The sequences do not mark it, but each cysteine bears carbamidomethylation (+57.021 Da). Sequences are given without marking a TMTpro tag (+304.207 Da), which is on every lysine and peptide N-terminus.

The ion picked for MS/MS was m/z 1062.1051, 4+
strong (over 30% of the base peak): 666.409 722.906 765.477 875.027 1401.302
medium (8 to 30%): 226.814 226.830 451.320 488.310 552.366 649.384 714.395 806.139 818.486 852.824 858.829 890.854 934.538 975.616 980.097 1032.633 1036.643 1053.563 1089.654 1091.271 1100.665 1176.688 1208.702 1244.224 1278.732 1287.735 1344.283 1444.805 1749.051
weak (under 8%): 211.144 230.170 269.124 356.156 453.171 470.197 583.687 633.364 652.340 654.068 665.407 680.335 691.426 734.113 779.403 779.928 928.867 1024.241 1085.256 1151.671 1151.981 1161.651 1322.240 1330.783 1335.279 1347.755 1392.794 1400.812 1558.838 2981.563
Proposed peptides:
1) GRDITEINKIPLLQTDASINPGNSGGPLVNTK | 0.65
2) GRDITEINKIPLIQTDASINPGNSGGPLVNTK | 0.35
Measured neutral mass: 4244.391 Da
Peak assignments for the leading candidate:
ion	m/z
internal IP	211.14
internal NPG	269.12
internal PGNS	356.16
y1	451.32
internal PGNSGG	470.20
y6++	488.31
y2	552.37
b10+++	583.69
b3	633.36
y3-NH3	649.38
y3	666.41
b13+++	691.43
y12-NH3++	714.40
y12++	722.91
b14+++	734.11
y4	765.48
y13++	779.93
b16+++	806.14
b9++	818.49
b18+++	858.83
b10++	875.03
b20+++	934.54
y6	975.62
b12++	980.10
y7	1032.63
b13++	1036.64
y8	1089.65
b14++	1100.67
y9	1176.69
b16++	1208.70
b17++	1244.22
b18-H2O++	1278.73
b18++	1287.74
b19-H2O++	1335.28
b19++	1344.28
y11	1347.76
b20-NH3++	1392.79
b20++	1401.30
y12	1444.81
y13	1558.84
b10	1749.05

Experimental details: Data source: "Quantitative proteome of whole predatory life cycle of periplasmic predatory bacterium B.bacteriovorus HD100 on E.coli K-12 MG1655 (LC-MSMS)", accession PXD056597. Sample species: Bdellovibrio bacteriovorus HD100. Conditions of this sample: strain: HD100 and K-12 MG1655; material: cell pellet; genotype: wild type; medium: Ca/HEPES buffer. The protein sample was treated with trypsin for digestion. Instrument | Orbitrap Fusion Lumos.